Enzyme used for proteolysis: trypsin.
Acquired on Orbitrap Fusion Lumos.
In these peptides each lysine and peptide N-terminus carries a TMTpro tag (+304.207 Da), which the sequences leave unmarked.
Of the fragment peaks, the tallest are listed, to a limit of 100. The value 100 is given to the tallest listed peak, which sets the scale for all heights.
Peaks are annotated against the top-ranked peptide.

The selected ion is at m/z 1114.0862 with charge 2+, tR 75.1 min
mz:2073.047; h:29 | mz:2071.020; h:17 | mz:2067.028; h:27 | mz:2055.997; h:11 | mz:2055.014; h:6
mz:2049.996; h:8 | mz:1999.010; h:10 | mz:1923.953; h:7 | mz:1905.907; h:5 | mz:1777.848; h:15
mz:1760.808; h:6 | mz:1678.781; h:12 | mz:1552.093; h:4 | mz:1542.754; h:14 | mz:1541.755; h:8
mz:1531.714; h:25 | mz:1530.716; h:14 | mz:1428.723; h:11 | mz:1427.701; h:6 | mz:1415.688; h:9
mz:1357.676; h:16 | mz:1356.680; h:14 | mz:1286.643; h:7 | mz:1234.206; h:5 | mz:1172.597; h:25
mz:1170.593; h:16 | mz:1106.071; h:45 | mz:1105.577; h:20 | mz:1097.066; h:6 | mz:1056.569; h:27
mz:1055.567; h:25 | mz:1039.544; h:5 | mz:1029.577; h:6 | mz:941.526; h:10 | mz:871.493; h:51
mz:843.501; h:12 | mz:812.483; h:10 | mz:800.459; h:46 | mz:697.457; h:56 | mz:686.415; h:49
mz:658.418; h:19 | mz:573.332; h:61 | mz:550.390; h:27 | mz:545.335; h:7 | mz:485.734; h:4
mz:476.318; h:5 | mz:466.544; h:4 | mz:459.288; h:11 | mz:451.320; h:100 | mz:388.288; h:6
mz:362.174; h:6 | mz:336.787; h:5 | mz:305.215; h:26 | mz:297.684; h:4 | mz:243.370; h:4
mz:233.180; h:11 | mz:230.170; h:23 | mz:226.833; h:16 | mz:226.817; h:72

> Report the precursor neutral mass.
Mass (neutral) 2226.158 Da, computed as (m/z − 1.00728) × 2.

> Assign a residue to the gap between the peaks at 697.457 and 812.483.
Delta = 115.026; match: aspartate (D) (residue mass 115.027).

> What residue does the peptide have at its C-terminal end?
K, that is, lysine.

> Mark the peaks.
305.22 -> whole tag; 451.32 -> y1; 459.29 -> b2; 545.34 -> a3; 550.39 -> y2; 573.33 -> b3; 658.42 -> a4; 686.42 -> b4; 697.46 -> y3; 800.46 -> b5; 812.48 -> y4; 843.50 -> a6; 871.49 -> b6; 941.53 -> y5; 1055.57 -> y6; 1056.57 -> y6 isotope; 1105.58 -> precursor-NH3++; 1106.07 -> precursor-NH3++ isotope; 1170.59 -> y7; 1172.60 -> b8; 1286.64 -> b9; 1356.68 -> y8; 1357.68 -> y8 isotope; 1415.69 -> b10; 1427.70 -> y9; 1530.72 -> b11; 1531.71 -> b11 isotope; 1541.76 -> y10

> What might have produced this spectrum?
PGNINAWDNEDFVK
Probability: 0.99
Close rivals: none close